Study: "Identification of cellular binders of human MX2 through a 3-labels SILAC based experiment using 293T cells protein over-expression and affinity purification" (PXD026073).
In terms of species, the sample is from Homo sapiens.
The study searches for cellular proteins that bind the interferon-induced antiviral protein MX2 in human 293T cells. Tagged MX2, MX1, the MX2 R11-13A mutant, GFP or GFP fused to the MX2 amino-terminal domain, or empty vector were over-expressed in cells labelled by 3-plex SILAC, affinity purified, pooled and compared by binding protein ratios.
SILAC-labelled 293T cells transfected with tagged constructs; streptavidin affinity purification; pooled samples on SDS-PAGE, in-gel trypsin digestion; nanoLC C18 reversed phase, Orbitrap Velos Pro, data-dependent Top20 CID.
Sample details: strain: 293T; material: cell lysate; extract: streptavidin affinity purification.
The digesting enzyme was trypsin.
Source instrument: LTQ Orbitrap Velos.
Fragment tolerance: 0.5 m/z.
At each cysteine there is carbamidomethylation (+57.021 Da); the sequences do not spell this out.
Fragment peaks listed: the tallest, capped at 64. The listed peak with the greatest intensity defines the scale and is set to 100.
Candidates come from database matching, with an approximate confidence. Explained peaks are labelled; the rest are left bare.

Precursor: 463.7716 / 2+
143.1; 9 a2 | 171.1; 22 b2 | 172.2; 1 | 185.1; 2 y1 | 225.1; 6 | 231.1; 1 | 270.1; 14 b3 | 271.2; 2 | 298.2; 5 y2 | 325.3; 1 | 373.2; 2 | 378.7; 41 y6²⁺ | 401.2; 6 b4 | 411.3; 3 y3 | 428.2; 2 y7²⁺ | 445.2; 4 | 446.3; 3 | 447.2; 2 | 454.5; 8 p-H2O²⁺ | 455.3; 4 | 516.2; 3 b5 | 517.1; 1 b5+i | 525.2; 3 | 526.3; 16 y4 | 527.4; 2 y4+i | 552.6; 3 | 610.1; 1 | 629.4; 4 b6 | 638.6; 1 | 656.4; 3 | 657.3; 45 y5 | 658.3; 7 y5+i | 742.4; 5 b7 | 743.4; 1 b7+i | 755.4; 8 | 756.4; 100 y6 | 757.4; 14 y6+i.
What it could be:
1) AVVMDLLR[+10.0083] [confident]
Modified residues: a heavy SILAC label on R8 | Chemical formula: C34[13C]6H73N7[15N]4O11S | Calculated mass: 925.5294 Da | Intensity explained: 88% | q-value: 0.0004 | From protein: Acetyl-CoA carboxylase 1 (ACACA, Q13085) | Order taken from the database: none